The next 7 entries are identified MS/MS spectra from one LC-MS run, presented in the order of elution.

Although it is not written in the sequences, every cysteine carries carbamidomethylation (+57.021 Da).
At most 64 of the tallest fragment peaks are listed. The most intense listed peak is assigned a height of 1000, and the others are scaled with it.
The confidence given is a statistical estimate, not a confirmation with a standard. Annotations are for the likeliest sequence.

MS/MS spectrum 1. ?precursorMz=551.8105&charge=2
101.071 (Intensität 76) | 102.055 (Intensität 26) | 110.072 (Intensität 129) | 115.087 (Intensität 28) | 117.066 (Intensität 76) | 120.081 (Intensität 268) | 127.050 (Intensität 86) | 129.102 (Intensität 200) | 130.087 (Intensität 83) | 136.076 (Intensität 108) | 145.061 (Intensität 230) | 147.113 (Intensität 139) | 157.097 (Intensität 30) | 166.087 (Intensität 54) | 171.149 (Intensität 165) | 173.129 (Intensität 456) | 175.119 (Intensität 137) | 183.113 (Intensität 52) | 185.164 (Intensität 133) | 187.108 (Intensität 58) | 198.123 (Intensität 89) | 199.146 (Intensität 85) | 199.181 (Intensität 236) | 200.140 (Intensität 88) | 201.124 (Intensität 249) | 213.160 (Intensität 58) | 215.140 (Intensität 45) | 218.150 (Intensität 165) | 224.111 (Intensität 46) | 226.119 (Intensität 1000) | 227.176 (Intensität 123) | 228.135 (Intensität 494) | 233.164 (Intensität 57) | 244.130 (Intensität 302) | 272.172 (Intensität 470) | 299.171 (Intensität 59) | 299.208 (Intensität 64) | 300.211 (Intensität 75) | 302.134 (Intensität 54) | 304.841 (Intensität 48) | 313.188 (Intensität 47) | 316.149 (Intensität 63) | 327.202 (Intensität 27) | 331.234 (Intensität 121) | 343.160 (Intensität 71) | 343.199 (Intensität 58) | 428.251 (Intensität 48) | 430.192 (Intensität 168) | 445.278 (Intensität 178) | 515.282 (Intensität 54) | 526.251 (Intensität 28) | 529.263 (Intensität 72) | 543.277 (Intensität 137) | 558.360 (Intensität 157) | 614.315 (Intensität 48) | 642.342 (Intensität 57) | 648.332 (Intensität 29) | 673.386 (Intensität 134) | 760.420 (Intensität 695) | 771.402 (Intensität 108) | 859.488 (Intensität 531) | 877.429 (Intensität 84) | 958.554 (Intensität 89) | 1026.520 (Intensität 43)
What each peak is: y1 +K = 147.113, y2 +A = 218.150, y3 +L = 331.234, y4 +N = 445.278, y5 +I = 558.360, y6 +D = 673.386, y7 +S = 760.420, y8 +V = 859.488, y9 +V = 958.554, b1 +[Carbamyl]-T = 145.061, b2 +V = 244.130, b3 +V = 343.199, y1-H2O = 129.102, y1-NH3 = 130.087, y2-H2O = 200.140, y2-NH3 = 201.124, y4-NH3 = 428.251, b2-H2O = 226.119, a1 = 117.066, int. VV-CO = 171.149, int. VS = 187.108, int. VV = 199.146, int. IN = 228.135, int. NLA = 299.171, int. VSD = 302.134, int. SDI = 316.149, int. DIN = 343.160, int. SDIN = 430.192
Possible sequences:
1. [Carbamyl]-TVVSDINLAK (confidence 99%)
Mods: carbamylation on the N-terminus
Error: +3.1 ppm
Explained intensity: 61%
Residues whose order the peaks leave open: none

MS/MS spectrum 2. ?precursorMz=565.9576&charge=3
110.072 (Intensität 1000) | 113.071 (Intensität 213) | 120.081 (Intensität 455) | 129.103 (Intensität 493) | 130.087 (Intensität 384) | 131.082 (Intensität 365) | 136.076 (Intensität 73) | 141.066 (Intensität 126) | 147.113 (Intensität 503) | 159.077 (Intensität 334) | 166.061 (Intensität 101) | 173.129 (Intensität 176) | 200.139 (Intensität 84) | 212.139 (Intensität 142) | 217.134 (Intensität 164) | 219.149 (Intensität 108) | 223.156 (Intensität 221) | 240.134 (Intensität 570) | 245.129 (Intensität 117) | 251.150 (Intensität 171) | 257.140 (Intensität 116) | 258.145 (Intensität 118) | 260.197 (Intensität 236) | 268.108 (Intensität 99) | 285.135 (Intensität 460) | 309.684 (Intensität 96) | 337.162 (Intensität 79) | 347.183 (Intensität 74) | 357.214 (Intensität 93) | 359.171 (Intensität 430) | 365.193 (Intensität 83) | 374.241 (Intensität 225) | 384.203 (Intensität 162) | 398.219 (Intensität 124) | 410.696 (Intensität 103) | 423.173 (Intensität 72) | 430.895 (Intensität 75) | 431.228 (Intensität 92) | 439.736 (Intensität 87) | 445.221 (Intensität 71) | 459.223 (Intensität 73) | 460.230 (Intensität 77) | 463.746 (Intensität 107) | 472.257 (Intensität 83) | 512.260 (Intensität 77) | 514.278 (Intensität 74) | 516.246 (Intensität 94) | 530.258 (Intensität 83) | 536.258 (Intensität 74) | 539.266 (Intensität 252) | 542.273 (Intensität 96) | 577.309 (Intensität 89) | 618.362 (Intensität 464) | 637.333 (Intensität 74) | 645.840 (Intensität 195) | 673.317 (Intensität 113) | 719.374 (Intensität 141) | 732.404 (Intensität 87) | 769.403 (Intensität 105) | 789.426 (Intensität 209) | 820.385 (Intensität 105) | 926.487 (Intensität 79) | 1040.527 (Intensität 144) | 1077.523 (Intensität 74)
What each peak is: y1 +K = 147.113, y2 +L = 260.197, y3 +N = 374.241, y5 +PF = 618.362, y5++ = 309.684, y6 +N = 732.404, y7 +G = 789.426, y8 +H = 926.487, y8++ = 463.746, y9 +N = 1040.527, y10++ +I = 577.309, y11++ +H = 645.840, y12++ +F = 719.374, b2 +GT = 159.077, b3 +V = 258.145, b5 +FH = 542.273, b7 +IN = 769.403, b10 +HGN = 1077.523, b10++ = 539.266, y1-H2O = 129.103, y1-NH3 = 130.087, y3-NH3 = 357.214, y11-NH3++ = 637.333, b2-H2O = 141.066, b3-H2O = 240.134, b8-NH3++ = 445.221, b10-H2O++ = 530.258, a2 = 131.082, a5 = 514.278, int. PF-CO = 217.134, int. HI-CO = 223.156, int. PF = 245.129, int. HI = 251.150, int. FH-CO = 257.140, int. FH = 285.135, int. NPF = 359.171, int. HIN = 365.193, int. VFH = 384.203, int. FHI = 398.219, int. NHGN = 423.173, int. PFNL = 472.257, int. FHIN = 512.260, Imm-H = 110.072, Imm-F = 120.081
Possible sequences:
1. GTVFHINHGNPFNLK at M+1 (confidence 90%)
Mods: none
Explained intensity: 83%
Residues whose order the peaks leave open: G1-T2, P11-F12

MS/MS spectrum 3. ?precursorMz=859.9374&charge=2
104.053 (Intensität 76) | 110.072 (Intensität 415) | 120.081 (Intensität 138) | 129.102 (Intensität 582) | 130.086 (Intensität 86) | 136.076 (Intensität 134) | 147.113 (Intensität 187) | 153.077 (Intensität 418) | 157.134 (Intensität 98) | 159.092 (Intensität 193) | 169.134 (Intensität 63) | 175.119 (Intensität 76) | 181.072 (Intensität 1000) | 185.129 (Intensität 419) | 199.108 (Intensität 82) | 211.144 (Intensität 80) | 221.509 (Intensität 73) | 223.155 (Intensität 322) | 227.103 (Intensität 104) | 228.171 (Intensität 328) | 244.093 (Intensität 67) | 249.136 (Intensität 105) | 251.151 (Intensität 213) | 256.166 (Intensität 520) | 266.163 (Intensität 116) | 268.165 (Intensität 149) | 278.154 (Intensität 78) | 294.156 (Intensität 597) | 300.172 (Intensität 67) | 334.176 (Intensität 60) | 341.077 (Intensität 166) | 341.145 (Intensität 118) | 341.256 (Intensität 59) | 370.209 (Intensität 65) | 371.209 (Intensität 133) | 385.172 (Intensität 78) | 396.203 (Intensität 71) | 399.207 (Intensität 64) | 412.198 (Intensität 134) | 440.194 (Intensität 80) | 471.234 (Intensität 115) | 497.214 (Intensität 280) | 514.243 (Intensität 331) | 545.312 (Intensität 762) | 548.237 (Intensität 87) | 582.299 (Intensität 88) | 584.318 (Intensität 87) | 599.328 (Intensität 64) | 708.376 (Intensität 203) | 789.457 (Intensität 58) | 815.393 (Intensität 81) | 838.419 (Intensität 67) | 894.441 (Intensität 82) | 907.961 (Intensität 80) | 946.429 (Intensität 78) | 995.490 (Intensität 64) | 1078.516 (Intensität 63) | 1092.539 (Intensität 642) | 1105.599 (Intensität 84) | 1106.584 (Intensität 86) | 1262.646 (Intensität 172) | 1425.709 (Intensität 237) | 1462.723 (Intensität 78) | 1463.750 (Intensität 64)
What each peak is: y1 +K = 147.113, y2 +M = 278.154, y5 +PGL = 545.312, y6 +Y = 708.376, y8 +GE = 894.441, y9 +T = 995.490, y10 +P = 1092.539, y12 +GL = 1262.646, y13 +Y = 1425.709, b1 +[Carbamyl]-H = 181.072, b2 +I = 294.156, b4 +YG = 514.243, y1-H2O = 129.102, y1-NH3 = 130.086, a1 = 153.077, a2 = 266.163, int. PT = 199.108, int. LP = 211.144, int. GLP = 268.165, int. IYG = 334.176, int. PTGE = 385.172, int. PGLM = 399.207, int. PTGEY = 548.237, Imm-M = 104.053, Imm-H = 110.072, Imm-Y = 136.076
Possible sequences:
1. [Carbamyl]-HIYGLPTGEYPGLMK (confidence 90%)
Mods: carbamylation on the N-terminus
Error: +6.1 ppm
Explained intensity: 58%
Residues whose order the peaks leave open: G8-E9, P11-L13

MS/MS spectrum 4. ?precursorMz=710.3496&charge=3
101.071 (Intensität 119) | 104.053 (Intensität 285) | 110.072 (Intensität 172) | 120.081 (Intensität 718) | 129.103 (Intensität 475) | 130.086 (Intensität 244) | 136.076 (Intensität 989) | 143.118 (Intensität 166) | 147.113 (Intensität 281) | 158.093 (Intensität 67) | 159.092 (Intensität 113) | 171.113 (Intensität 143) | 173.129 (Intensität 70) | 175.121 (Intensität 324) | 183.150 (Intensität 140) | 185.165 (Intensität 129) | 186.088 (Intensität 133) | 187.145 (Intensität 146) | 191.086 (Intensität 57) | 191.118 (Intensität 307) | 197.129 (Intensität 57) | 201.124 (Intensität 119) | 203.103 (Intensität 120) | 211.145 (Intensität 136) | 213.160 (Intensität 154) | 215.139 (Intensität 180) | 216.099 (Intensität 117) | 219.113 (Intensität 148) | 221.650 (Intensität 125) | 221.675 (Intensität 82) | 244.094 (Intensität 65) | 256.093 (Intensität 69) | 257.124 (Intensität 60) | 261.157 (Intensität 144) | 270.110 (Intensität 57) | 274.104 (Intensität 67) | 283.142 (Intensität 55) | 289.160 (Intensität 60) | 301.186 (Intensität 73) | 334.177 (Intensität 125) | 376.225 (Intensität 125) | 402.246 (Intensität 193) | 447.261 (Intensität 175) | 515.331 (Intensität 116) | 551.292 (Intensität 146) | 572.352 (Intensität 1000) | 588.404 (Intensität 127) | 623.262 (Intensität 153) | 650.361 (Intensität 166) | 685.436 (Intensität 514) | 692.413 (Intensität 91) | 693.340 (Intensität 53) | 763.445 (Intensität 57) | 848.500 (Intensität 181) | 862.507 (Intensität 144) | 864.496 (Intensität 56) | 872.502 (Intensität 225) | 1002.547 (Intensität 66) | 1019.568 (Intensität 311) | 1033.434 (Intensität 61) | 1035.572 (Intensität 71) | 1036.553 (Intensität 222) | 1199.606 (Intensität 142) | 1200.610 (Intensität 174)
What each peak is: y1 +R = 175.121, y2 +N = 289.160, y3 +I = 402.246, y4 +L = 515.331, y5 +G = 572.352, y6 +I = 685.436, y7 +Y = 848.500, y9 +GN = 1019.568, b2 +TT = 203.103, y1-NH3 = 158.093, y9-NH3 = 1002.547, int. SEG-H2O = 256.093, int. SEG = 274.104, int. YIG = 334.177, int. YIGL = 447.261, Imm-M = 104.053, Imm-Y = 136.076
Possible sequences:
1. TTTNSSEGLSMGNYIGLINR at M+1 (confidence 85%)
2. something else (confidence 15%)
Mods: none
Explained intensity: 40%
Residues whose order the peaks leave open: T3-M11, G12-N13

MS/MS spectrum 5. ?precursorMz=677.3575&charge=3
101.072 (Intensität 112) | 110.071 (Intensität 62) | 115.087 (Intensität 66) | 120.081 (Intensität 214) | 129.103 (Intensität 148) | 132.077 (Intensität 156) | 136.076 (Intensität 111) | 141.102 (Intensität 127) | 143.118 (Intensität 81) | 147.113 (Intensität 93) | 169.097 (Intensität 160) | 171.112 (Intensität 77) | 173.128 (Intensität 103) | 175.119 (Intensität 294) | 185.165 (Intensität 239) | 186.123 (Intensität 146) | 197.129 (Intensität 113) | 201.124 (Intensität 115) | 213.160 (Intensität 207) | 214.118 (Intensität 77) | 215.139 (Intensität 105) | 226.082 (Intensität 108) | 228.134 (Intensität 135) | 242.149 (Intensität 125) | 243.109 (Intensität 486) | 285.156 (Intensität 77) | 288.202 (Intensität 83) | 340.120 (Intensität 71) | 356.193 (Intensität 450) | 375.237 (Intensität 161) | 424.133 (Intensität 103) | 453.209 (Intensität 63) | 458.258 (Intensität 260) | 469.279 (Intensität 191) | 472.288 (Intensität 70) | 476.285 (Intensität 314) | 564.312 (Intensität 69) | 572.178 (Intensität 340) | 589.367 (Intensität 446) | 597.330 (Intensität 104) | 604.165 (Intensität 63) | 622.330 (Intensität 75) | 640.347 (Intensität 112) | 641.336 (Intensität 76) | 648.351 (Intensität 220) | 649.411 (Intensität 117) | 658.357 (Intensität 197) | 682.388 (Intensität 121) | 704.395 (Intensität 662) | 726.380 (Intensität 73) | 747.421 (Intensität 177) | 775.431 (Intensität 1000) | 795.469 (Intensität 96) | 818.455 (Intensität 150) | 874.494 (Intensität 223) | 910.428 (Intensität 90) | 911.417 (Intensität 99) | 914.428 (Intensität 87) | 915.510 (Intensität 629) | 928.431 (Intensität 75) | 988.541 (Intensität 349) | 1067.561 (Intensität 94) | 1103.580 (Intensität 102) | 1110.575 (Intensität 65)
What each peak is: y1 +R = 175.119, y2 +L = 288.202, y3 +S = 375.237, y4 +T = 476.285, y5 +L = 589.367, y6 +D = 704.395, y7 +A = 775.431, y8 +V = 874.494, y9 +N = 988.541, b2 +NQ = 243.109, b3 +L = 356.193, b4 +L = 469.279, b5 +Q = 597.330, b6 +E = 726.380, b8 +DS = 928.431, b2-NH3 = 226.082, b8-H2O = 910.428, b8-NH3 = 911.417, int. VA-CO = 143.118, int. VA = 171.112, int. SL-CO = 173.128, int. NV-CO = 186.123, int. LT-H2O = 197.129, int. SL = 201.124, int. NV = 214.118, int. LT = 215.139, int. LN = 228.134, int. QL = 242.149, int. NVA = 285.156, Imm-Q = 101.072
Possible sequences:
1. NQLLQEDSLNVADLTSLR at M+1 (confidence 90%)
Mods: none
Explained intensity: 57%
Residues whose order the peaks leave open: N1-Q2, D7-S8

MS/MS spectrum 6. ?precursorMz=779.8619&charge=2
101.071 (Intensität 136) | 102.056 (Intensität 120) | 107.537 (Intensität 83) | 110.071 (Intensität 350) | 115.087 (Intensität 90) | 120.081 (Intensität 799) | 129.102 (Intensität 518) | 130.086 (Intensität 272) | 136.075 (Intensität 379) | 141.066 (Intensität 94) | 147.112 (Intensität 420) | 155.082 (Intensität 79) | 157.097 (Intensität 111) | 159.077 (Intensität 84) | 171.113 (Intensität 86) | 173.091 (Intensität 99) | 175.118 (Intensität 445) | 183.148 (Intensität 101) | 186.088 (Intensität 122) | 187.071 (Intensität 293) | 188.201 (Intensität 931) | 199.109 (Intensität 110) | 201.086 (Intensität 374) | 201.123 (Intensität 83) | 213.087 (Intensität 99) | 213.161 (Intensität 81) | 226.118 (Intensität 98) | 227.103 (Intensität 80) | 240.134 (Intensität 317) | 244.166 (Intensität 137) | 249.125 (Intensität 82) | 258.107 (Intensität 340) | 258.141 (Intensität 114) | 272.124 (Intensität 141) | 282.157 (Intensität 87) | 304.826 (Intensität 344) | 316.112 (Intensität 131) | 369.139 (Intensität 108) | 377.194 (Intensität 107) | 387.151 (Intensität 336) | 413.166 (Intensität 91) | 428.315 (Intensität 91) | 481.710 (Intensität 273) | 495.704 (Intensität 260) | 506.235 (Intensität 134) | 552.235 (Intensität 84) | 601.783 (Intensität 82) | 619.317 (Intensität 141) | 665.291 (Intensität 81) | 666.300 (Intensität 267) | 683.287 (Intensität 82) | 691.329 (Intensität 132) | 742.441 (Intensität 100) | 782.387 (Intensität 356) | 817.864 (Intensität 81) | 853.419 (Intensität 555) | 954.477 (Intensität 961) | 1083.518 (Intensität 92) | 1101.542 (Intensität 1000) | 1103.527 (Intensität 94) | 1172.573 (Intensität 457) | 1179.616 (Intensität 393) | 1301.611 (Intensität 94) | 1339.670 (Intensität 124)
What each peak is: y1 +R = 175.118, y3 +AM = 377.194, y4 +E = 506.235, y5 +L = 619.317, y6 +Y = 782.387, y7 +A = 853.419, y8 +T = 954.477, y9 +F = 1101.542, y10 +A = 1172.573, y11 +E = 1301.611, b2 +AD = 187.071, b3 +A = 258.107, b4 +E = 387.151, y9-H2O = 1083.518, b4-H2O = 369.139, a2 = 159.077, int. TA-H2O = 155.082, int. TA = 173.091, int. AE = 201.086, int. FT = 249.125, int. AEA = 272.124, int. DAE = 316.112, Imm-E = 102.056, Imm-F = 120.081, Imm-Y = 136.075
Possible sequences:
1. ADAEAFTAYLEAMR (confidence 99%)
Mods: none
Error: -2.6 ppm
Explained intensity: 52%
Residues whose order the peaks leave open: A1-D2, A12-M13

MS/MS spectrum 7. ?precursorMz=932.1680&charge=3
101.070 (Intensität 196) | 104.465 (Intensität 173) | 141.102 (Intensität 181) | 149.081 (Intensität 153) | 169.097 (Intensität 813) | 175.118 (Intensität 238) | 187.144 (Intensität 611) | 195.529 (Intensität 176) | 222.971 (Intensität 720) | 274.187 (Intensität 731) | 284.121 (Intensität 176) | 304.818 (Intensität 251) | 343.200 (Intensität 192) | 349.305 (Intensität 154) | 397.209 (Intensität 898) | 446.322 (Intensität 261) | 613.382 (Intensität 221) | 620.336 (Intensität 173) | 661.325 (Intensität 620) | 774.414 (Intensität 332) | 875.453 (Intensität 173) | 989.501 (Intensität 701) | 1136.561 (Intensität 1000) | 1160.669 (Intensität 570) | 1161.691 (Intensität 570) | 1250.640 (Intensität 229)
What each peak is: y1 +R = 175.118, y2 +V = 274.187, y6 = 661.325, y7 +I = 774.414, y8 +T = 875.453, y9 +N = 989.501, y10 +F = 1136.561, b3 +TIQ = 343.200, b6-H2O = 620.336, a2 = 187.144, int. PA-CO = 141.102, int. PA = 169.097, int. DPA = 284.121, int. PAID = 397.209, Imm-Q = 101.070
Possible sequences:
1. TIQPTPQTIPAIDPALFNTISQGDVR at M+1 (confidence 90%)
Mods: none
Explained intensity: 67%
Residues whose order the peaks leave open: T1-Q3, P4-L16, S21-D24

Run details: The sample derives from Homo sapiens. Conditions of this sample: material: liver tissue; method: LC-MS/MS, Q Exactive HF. The technique used to fragment the peptides was HCD.